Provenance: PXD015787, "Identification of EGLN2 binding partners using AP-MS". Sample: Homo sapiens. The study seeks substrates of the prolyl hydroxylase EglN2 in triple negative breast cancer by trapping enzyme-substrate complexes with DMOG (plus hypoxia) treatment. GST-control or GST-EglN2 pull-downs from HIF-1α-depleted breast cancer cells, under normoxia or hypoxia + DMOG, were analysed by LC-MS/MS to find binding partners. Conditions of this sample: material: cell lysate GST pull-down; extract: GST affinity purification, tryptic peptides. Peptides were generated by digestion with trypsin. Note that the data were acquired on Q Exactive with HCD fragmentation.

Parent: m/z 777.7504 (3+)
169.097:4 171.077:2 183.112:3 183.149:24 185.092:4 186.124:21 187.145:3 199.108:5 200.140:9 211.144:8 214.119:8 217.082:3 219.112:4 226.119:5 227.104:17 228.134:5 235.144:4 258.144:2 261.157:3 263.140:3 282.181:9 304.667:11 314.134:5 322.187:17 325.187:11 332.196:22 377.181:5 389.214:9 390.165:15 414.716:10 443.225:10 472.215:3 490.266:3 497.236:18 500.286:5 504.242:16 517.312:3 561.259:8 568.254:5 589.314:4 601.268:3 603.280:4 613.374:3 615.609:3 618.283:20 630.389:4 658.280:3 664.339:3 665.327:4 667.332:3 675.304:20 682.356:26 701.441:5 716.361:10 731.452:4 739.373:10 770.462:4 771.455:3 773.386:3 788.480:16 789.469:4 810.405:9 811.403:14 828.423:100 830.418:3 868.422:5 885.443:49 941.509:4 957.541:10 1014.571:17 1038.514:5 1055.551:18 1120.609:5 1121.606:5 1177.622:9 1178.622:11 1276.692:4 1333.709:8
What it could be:
1. LKAFLASPEYVNLPINGNGK[+58.0055]Q (prob. 25%)
2. none of these (prob. 75%)
Peak annotations: 504.242 -> y4; 561.259 -> y5; 675.304 -> y6; 885.443 -> y8; 443.225 -> y8^2+; 731.452 -> b7; 957.541 -> b9; 1120.609 -> b10; 1333.709 -> b12; 658.280 -> y6-17; 868.422 -> y8-17; 1121.606 -> b10 M+1